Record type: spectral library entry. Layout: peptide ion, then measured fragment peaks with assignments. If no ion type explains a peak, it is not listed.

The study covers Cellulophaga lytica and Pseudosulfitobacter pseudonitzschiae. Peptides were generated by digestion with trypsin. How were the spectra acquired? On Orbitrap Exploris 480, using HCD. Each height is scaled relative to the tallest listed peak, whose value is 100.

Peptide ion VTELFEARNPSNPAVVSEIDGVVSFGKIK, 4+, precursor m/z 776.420
mass=1049.601 y=100 assignment=y10 | mass=201.123 y=96 assignment=b2 | mass=173.129 y=86 assignment=a2 | mass=312.156 y=82 assignment=b3-H2O | mass=1378.755 y=71 assignment=y13 | mass=778.485 y=70 assignment=y7 | mass=679.423 y=67 assignment=y6 | mass=872.999 y=66 assignment=y17 2+ |
mass=934.578 y=64 assignment=y9 | mass=183.113 y=60 assignment=b2-H2O | mass=129.102 y=53 assignment=y1-H2O | mass=330.165 y=52 assignment=b3 | mass=1162.679 y=48 assignment=y11 | mass=1477.833 y=45 assignment=y14 | mass=268.165 y=44 assignment=int PAV | mass=120.081 y=42 assignment=immonium F |
mass=739.919 y=35 assignment=y14 2+ isotope | mass=169.097 y=34 assignment=int PA | mass=789.448 y=32 assignment=y15 2+ isotope | mass=1291.728 y=30 assignment=y12 | mass=739.416 y=29 assignment=y14 2+ | mass=887.477 y=28 assignment=y25 3+ | mass=1358.673 y=27 assignment=b12 | mass=689.881 y=26 assignment=y13 2+ |
mass=1060.534 y=25 assignment=b9 | mass=788.943 y=25 assignment=y15 2+ | mass=231.098 y=25 assignment=int TE | mass=147.113 y=21 assignment=y1 | mass=344.183 y=21 assignment=int TEL | mass=283.141 y=20 assignment=int NPA | mass=443.250 y=19 assignment=b4 | mass=260.197 y=18 assignment=y2
Est. probability: 99%

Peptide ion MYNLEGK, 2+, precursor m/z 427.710
mass=267.116 y=100 assignment=a2 | mass=723.368 y=95 assignment=y6 | mass=104.053 y=93 assignment=immonium M | mass=560.304 y=83 assignment=y5 | mass=129.102 y=81 assignment=y1-H2O | mass=136.076 y=72 assignment=immonium Y | mass=204.135 y=40 assignment=y2 | mass=315.168 y=32 assignment=y3-H2O |
mass=147.112 y=30 assignment=y1 | mass=333.176 y=29 assignment=y3 | mass=446.263 y=25 assignment=y4 | mass=130.086 y=19 assignment=y1-NH3 | mass=543.277 y=15 assignment=y5-NH3 | mass=357.178 y=13 assignment=int NLE | mass=295.113 y=13 assignment=b2 | mass=102.055 y=11 assignment=immonium E
Est. probability: 99%

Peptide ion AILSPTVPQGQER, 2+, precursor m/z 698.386
mass=714.354 y=100 assignment=y6 | mass=1011.522 y=91 assignment=y9 | mass=1098.554 y=39 assignment=y10 | mass=506.265 y=30 assignment=y9 2+ | mass=185.129 y=30 assignment=b2 | mass=157.134 y=21 assignment=a2 | mass=298.214 y=18 assignment=b3 | mass=1211.645 y=13 assignment=y11 |
mass=1080.533 y=12 assignment=y10-H2O | mass=914.474 y=11 assignment=y8 | mass=813.425 y=9 assignment=y7 | mass=385.244 y=9 assignment=b4
Est. probability: 99%

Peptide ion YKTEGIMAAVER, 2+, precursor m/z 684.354
mass=1076.541 y=100 assignment=y10 | mass=846.451 y=33 assignment=y8 | mass=975.494 y=31 assignment=y9 | mass=292.166 y=28 assignment=b2 | mass=676.345 y=25 assignment=y6 | mass=602.822 y=21 assignment=y11 2+ | mass=1058.531 y=12 assignment=y10-H2O | mass=136.076 y=12 assignment=immonium Y |
mass=675.348 y=10 assignment=precursor-H2O 2+ | mass=545.304 y=9 assignment=y5 | mass=789.427 y=8 assignment=y7 | mass=393.214 y=8 assignment=b3 | mass=175.119 y=7 assignment=y1 | mass=675.840 y=7 assignment=precursor-NH3 2+ | mass=275.139 y=6 assignment=b2-NH3 | mass=474.267 y=5 assignment=y4 |
mass=692.367 y=5 assignment=b6 | mass=522.255 y=3 assignment=b4 | mass=375.203 y=3 assignment=b3-H2O | mass=593.816 y=3 assignment=y11-H2O 2+ | mass=287.136 y=2 assignment=y2-NH3
Est. probability: 99%